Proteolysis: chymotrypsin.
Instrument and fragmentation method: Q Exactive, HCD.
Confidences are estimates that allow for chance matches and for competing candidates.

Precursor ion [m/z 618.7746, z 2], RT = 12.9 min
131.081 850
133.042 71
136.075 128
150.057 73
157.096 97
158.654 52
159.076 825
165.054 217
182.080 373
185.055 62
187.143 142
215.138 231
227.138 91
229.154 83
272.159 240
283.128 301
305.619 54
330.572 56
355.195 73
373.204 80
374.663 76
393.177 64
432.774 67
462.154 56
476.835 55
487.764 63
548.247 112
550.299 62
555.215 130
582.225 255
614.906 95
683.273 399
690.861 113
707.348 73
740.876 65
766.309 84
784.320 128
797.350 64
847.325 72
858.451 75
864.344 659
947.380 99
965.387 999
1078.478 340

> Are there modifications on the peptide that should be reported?
No.

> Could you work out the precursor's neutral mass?
1235.535 Da, where the mass equals 2 times (m/z − 1.00728).

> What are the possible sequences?
  SALTSDNHGATY, probability 0.99

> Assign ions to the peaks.
| m/z | ion |
|---|---|
| 182.080 | y1 |
| 283.128 | y2 |
| 548.247 | y5 |
| 864.344 | y8 |
| 965.387 | y9 |
| 1078.478 | y10 |
| 159.076 | b2 |
| 272.159 | b3 |
| 373.204 | b4 |
| 393.177 | y4-H2O |
| 847.325 | y8-NH3 |
| 947.380 | y9-H2O |
| 355.195 | b4-H2O |
| 131.081 | a2 |
| 187.143 | internal LT-CO |
| 215.138 | internal LT |
| 136.075 | immonium Y |

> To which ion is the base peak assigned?
Ion: y9. m/z: 965.387. Corresponds to the last 9 residues (TSDNHGATY), charge 1+.

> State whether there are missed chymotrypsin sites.
Uncut after L3; total 1.